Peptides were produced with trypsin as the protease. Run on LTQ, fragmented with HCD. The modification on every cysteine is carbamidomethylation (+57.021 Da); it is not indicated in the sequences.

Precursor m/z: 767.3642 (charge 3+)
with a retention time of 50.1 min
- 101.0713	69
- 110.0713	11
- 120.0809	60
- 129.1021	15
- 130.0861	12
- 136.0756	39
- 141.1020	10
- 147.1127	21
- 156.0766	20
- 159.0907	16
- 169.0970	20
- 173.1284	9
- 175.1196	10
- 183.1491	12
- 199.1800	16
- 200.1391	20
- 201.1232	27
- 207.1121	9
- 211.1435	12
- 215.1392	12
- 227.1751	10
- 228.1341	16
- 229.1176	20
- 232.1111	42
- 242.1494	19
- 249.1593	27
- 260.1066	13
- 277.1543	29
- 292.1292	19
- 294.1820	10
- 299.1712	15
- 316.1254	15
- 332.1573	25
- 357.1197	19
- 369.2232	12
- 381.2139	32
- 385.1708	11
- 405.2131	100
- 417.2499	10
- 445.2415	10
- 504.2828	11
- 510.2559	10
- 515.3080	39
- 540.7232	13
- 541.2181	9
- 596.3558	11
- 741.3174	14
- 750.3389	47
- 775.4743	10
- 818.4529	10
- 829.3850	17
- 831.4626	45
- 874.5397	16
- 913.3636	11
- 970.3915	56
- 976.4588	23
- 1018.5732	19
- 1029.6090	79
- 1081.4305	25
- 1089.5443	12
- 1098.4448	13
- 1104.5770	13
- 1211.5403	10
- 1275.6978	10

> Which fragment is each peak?
147.1127 y(1) +K | 294.1820 y(2) +F | 381.2139 y(3) +S | 510.2559 y(4) +E | 741.3174 y(6) +CA | 913.3636 y(8) +GD | 970.3915 y(9) +G | 1098.4448 y(10) +Q | 1211.5403 y(11) +L | 299.1712 b(3) +LGQ | 829.3850 b(9) | 976.4588 b(10) +F | 1089.5443 b(11) +L | 129.1021 y(1)-H2O | 130.0861 y(1)-NH3 | 277.1543 y(2)-NH3 | 1081.4305 y(10)-NH3 | 540.7232 y(10)-H2O²⁺ | 541.2181 y(10)-NH3²⁺ | 260.1066 int(AMG) | 101.0713 immonium Q | 120.0809 immonium F

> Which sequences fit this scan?
LGQAAMGEAFLLQGGDCAESFK (prob. 99%)